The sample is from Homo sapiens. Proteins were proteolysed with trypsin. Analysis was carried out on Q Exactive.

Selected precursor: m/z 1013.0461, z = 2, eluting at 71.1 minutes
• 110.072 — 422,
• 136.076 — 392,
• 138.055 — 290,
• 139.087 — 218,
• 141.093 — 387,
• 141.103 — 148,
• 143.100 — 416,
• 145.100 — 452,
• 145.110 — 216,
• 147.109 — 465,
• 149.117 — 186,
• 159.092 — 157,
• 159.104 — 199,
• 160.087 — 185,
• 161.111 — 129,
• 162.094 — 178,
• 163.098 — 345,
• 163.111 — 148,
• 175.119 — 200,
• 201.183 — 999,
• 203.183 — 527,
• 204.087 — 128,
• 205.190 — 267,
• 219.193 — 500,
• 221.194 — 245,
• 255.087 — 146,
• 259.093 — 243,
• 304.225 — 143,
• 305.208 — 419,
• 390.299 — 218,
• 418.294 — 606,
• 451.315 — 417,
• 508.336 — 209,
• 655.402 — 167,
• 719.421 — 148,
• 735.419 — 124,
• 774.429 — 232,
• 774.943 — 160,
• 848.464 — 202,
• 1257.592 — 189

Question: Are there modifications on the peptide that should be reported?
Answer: Yes. Mods: an iTRAQ 8-plex tag on the N-terminus and an iTRAQ 8-plex tag on K12.

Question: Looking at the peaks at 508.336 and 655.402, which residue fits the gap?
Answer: The step is 147.066; phenylalanine (F) has residue mass 147.068 and matches it.

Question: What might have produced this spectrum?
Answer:
#1 (itraq8)-ITAEEMYDIFGK(itraq8) 0.99

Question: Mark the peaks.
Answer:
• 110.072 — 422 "unknown",
• 136.076 — 392 "imm Y",
• 138.055 — 290 "unknown",
• 139.087 — 218 "unknown",
• 141.093 — 387 "unknown",
• 141.103 — 148 "unknown",
• 143.100 — 416 "unknown",
• 145.100 — 452 "unknown",
• 145.110 — 216 "unknown",
• 147.109 — 465 "unknown",
• 149.117 — 186 "unknown",
• 159.092 — 157 "unknown",
• 159.104 — 199 "unknown",
• 160.087 — 185 "unknown",
• 161.111 — 129 "unknown",
• 162.094 — 178 "unknown",
• 163.098 — 345 "unknown",
• 163.111 — 148 "unknown",
• 175.119 — 200 "unknown",
• 201.183 — 999 "unknown",
• 203.183 — 527 "unknown",
• 204.087 — 128 "unknown",
• 205.190 — 267 "unknown",
• 219.193 — 500 "unknown",
• 221.194 — 245 "unknown",
• 255.087 — 146 "unknown",
• 259.093 — 243 "unknown",
• 304.225 — 143 "unknown",
• 305.208 — 419 "cleaved tag",
• 390.299 — 218 "a1+",
• 418.294 — 606 "b1+",
• 451.315 — 417 "y1+",
• 508.336 — 209 "y2+",
• 655.402 — 167 "y3+",
• 719.421 — 148 "b4+",
• 735.419 — 124 "unknown",
• 774.429 — 232 "unknown",
• 774.943 — 160 "unknown",
• 848.464 — 202 "b5+",
• 1257.592 — 189 "b8+"

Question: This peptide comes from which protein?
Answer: Splicing factor 3B subunit 6 (SF3B6, Q9Y3B4), residues 30 to 41.

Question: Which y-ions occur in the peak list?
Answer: y1, y2 and y3.

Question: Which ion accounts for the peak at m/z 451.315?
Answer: m/z 451.315 corresponds to y1+, i.e. the last residue (K), charge 1+.

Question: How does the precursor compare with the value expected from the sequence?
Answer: Calculated m/z 1013.0448 implies an error of +1.3 ppm.